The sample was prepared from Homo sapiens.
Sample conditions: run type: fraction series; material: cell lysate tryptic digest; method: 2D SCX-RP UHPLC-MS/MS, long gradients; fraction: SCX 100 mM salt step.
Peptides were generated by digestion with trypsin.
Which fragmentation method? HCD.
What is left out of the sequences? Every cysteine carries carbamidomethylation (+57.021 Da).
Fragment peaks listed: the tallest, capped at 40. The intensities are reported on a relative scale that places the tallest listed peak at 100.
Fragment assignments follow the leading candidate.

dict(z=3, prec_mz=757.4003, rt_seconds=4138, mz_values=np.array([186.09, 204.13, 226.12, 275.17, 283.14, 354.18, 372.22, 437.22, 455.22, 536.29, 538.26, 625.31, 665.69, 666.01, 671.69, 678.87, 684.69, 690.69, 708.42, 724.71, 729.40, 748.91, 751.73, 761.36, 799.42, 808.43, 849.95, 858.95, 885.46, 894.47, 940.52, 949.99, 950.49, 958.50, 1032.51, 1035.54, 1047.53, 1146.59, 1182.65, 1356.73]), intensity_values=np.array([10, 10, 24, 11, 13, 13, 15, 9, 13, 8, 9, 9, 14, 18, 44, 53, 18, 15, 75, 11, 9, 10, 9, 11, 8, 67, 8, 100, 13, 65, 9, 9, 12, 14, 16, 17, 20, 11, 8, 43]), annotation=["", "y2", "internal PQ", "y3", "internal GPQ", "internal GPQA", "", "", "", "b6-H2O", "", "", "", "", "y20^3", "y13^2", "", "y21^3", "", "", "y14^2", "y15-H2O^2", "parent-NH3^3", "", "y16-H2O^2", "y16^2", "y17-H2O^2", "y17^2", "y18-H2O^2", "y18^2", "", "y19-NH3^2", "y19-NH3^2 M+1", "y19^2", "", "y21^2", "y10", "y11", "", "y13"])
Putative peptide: VTGPQATTGTPLVTMRPASQ(+0.98)AGK 99%
PTMs: deamidation on Q20; Formula: C96H164N28O33S; Calculated monoisotopic mass: 2269.1736 Da; Matched intensity: 71%; Bonds covered: 12 of 22